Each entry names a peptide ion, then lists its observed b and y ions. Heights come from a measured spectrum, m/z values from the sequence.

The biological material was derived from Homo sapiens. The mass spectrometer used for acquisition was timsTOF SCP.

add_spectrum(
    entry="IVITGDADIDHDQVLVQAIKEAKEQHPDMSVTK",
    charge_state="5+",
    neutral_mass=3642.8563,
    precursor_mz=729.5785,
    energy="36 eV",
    masses=[213.160,248.160,326.244,347.229,389.194,427.292,434.261,457.724,565.301,586.274,650.322,680.328,685.840,697.333,750.362,777.381,785.404,814.409,870.951,906.470,914.440,952.492,970.499,1020.033,1042.499,1076.575,1137.602,1190.139,1370.673,1393.659],
    heights=[0.901,0.721,0.739,0.270,0.883,0.541,0.784,0.549,0.775,0.478,0.432,0.162,1.000,0.090,0.469,0.414,0.081,0.919,0.622,0.360,0.297,0.216,0.541,0.658,0.414,0.207,0.081,0.522,0.081,0.081],
    assignment=["b2","y2","b3","y3","y7 2+","b4","y4","y8 2+","y5","y10 2+","y11 2+","y6","y12 2+","b13 2+","y13 2+","y7","b8","y14 2+","y15 2+","y16 2+","y8","b18 2+","y17 2+","y18 2+","y9","y19 2+","b21 2+","y21 2+","y12","b13"]
)

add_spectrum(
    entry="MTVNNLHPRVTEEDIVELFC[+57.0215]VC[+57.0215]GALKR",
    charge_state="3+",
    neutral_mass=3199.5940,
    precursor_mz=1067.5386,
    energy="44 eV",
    masses=[446.207,454.226,632.335,704.387,726.379,761.378,810.393,818.891,924.967,963.486,1046.031],
    heights=[0.658,0.081,0.459,0.252,0.757,0.585,0.406,0.901,1.000,0.622,0.567],
    assignment=["b4","b8 2+","b11 2+","y6","y12 2+","b13 2+","b7","b14 2+","b16 2+","y8","b18 2+"]
)

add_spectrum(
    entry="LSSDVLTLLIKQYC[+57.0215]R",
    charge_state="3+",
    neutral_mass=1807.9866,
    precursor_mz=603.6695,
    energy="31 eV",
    masses=[498.213,502.251,547.313,597.837,626.271,654.379,703.913,754.366,761.427,848.459,867.451,980.535],
    heights=[0.882,0.796,0.570,0.613,0.871,0.764,0.989,0.602,1.000,0.720,0.699,0.194],
    assignment=["y3","b5","y8 2+","y9 2+","y4","y10 2+","y11 2+","y5","y12 2+","y14 2+","y6","y7"]
)

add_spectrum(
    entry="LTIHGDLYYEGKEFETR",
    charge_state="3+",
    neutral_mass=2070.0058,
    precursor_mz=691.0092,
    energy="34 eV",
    masses=[215.139,276.167,341.164,405.209,405.211,433.722,465.282,498.243,522.303,552.278,579.775,637.330,661.307,681.320,717.849,750.414,803.873,809.415,833.909,866.437,872.402,898.430,913.478,928.944,979.468,995.479,1076.541,1158.543,1205.584],
    heights=[0.456,0.493,0.272,0.206,0.434,0.618,0.177,0.096,0.456,1.000,0.493,0.596,0.537,0.757,0.441,0.559,0.515,0.154,0.184,0.346,0.713,0.434,0.206,0.566,0.397,0.147,0.427,0.206,0.368],
    assignment=["b2","y2","y5 2+","y3","y6 2+","y7 2+","b4","y8 2+","b5","y4","y9 2+","b6","y10 2+","y5","y11 2+","b7","y13 2+","y6","b14 2+","y7","y14 2+","b15 2+","b8","y15 2+","y16 2+","y8","b9","y9","b10"]
)

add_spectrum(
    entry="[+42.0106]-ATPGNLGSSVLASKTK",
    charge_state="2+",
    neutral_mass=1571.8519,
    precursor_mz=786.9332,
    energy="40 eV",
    masses=[215.103,248.160,376.255,463.287,483.220,596.304,647.409,740.357,920.541,977.563],
    heights=[0.646,0.544,0.595,0.772,0.633,1.000,0.266,0.304,0.532,0.607],
    assignment=["b2","y2","y3","y4","b5","b6","y6","b8","y9","y10"]
)

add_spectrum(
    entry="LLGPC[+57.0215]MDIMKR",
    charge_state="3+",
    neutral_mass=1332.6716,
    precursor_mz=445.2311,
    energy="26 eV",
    masses=[434.254,525.748,547.338,554.259,610.801,662.365,793.406,953.437],
    heights=[0.521,0.604,1.000,0.653,0.909,0.281,0.331,0.306],
    assignment=["y3","y8 2+","y4","y9 2+","y10 2+","y5","y6","y7"]
)

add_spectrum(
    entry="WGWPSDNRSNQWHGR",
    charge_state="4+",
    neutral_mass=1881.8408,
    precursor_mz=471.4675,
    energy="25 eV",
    masses=[232.140,342.172,369.199,430.187,555.279,577.782,600.763,635.295,664.792,678.811,727.338],
    heights=[0.494,0.626,0.868,0.687,0.518,0.590,0.675,0.795,0.265,0.723,1.000],
    assignment=["y2","y5 2+","y3","b3","y4","y9 2+","b10 2+","y10 2+","b11 2+","y11 2+","y12 2+"]
)

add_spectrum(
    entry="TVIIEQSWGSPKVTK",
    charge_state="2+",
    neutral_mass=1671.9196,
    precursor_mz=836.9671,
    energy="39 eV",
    masses=[248.160,314.207,347.229,427.292,475.324,556.334,572.377,659.409,684.393,716.430,771.425,902.509,989.541,1117.600,1246.643],
    heights=[0.894,0.907,0.680,0.747,0.653,0.467,1.000,0.560,0.667,0.600,0.440,0.320,0.373,0.440,0.653],
    assignment=["y2","b3","y3","b4","y4","b5","y5","y6","b6","y7","b7","y8","y9","y10","y11"]
)

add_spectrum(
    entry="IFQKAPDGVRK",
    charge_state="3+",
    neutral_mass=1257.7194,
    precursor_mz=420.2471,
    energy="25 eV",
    masses=[303.214,336.195,389.218,400.719,402.282,435.761,459.304,499.791,573.325,574.331,588.350,671.383,742.421,870.516],
    heights=[0.402,0.590,0.173,0.583,0.157,0.465,0.638,1.000,0.268,0.307,0.433,0.827,0.984,0.402],
    assignment=["y2","y6 2+","b3","b7 2+","y3","y8 2+","y4","y9 2+","y10 2+","y5","b5","y6","y7","y8"]
)

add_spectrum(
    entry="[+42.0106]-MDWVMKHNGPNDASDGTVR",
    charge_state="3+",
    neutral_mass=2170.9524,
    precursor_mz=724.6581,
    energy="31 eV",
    masses=[289.085,432.257,475.165,516.241,542.739,547.283,571.250,574.233,601.773,634.315,670.303,676.797,705.273,705.353,734.350,769.829,799.871,820.380,849.405,934.422,999.428,1031.475,1088.497,1339.599],
    heights=[0.271,0.169,1.000,0.324,0.409,0.258,0.311,0.244,0.422,0.307,0.240,0.222,0.244,0.289,0.298,0.320,0.093,0.244,0.316,0.102,0.160,0.093,0.040,0.218],
    assignment=["b2","y4","b3","y10 2+","b8 2+","y5","b9 2+","b4","y12 2+","y6","y13 2+","b11 2+","b5","y7","y14 2+","b13 2+","y15 2+","y8","y16 2+","y9","b18 2+","y10","y11","y13"]
)

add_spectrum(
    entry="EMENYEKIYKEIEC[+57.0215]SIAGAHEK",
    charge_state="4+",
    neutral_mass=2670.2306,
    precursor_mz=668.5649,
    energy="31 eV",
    masses=[306.659,390.133,413.214,484.251,541.273,551.253,612.310,664.813,667.239,672.317,725.394,729.334,736.364,796.282,812.426,850.398,938.485,973.929],
    heights=[0.339,0.048,0.274,0.194,1.000,0.048,0.866,0.441,0.108,0.430,0.296,0.194,0.312,0.048,0.237,0.242,0.188,0.199],
    assignment=["y6 2+","b3","y3","y4","y5","y10 2+","y6","b10 2+","b5","y12 2+","y7","b11 2+","y13 2+","b6","y8","b13 2+","y16 2+","b15 2+"]
)